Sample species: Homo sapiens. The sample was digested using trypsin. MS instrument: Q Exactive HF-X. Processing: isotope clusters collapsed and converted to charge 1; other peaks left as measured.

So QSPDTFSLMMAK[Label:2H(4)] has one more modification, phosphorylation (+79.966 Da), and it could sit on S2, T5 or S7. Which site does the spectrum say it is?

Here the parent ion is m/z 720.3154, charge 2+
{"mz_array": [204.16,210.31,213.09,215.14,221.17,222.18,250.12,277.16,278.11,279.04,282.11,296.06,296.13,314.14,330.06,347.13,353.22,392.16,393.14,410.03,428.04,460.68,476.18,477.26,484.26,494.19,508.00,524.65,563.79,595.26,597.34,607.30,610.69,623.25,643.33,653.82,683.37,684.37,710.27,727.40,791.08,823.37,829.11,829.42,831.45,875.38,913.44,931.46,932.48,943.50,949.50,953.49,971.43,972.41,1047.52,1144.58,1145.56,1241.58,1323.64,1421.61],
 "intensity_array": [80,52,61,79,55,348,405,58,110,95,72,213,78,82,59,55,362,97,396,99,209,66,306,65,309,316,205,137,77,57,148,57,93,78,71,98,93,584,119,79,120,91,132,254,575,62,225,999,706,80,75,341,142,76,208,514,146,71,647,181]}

The modification is assigned to S2: QS[Phospho]PDTFSLMMAK[Label:2H(4)]. Localization to S2 is in line with b2+ at 296.06, y8+ at 932.48 and y10+ at 1144.58; localization to T5 is not. For y6+ at 684.37, y7+ at 831.45 and y8+ at 932.48, S2 gives a match and placement on S7 gives none.

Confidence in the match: 0.99
Fragment matches: 204.16 (y2-H2O+), 222.18 (y2+), 279.04 (b2-NH3+), 296.06 (b2+), 296.13 (int(PDT-H2O)), 314.14 (int(PDT)), 353.22 (y3+), 484.26 (y4+), 563.79 (y10-H2O++), 597.34 (y5+), 607.30 (y11-H3PO4++), 684.37 (y6+), 831.45 (y7+), 932.48 (y8+), 1047.52 (y9+), 1144.58 (y10+)